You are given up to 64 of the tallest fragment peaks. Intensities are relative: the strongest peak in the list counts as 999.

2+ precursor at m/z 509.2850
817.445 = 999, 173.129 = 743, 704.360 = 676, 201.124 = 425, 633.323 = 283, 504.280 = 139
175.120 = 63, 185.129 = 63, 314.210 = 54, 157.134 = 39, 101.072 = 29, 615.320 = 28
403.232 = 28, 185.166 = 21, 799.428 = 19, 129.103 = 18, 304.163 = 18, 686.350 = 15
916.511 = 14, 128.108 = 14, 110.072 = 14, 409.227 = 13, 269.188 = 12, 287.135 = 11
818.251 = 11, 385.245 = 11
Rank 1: TVIAETVER
Reliability: 0.99
Close rivals: none found
PTMs: none | Molecular formula: C43H76N12O16 | Explained intensity: 96% | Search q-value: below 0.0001 | Observed mass: 1016.555 Da | Order not fixed by the main ion series: none
Ions assigned: y1 +R 175.120, y2 +E 304.163, y3 +V 403.232, y4 +T 504.280, y5 +E 633.323, y6 +A 704.360, y7 +I 817.445, y7++ 409.227, y8 +V 916.511, b2 +TV 201.124, b3 +I 314.210, b4 +A 385.245, y2-NH3 287.135, y6-H2O 686.350, y7-H2O 799.428, a2 173.129, internal IA-CO 157.134, internal IA 185.129

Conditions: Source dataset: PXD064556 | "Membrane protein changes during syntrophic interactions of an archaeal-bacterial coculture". The study covers Nitratidesulfovibrio vulgaris str. Hildenborough and Methanococcus maripaludis S2. Experimental condition: material: whole cells; medium: CCMA medium, anaerobic, 37 °C; time: stationary phase. The protease here was trypsin. Instrument and fragmentation method: Orbitrap Exploris 480, HCD.